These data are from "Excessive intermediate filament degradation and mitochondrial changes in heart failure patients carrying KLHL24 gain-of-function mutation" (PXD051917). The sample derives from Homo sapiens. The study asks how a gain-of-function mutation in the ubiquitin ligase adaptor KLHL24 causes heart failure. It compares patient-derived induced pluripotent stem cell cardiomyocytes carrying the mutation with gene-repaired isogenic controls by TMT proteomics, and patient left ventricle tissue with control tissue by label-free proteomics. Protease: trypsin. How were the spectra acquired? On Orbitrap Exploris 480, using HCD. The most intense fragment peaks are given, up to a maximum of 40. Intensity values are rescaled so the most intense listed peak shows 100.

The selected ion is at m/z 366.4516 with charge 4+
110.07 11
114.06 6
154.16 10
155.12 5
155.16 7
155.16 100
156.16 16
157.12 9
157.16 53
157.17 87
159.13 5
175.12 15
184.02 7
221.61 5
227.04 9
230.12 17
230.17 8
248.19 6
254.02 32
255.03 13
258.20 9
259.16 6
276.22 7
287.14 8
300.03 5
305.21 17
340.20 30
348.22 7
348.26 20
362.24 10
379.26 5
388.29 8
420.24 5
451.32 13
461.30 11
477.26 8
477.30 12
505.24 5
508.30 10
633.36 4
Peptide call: [TMTpro]-GQDPQAHIHR, 0.60
Precursor neutral mass: 1461.777 Da
Peak identities:
175.12: y_1
633.36: y_5
362.24: b_1
110.07: Imm-H
305.21: cleaved tag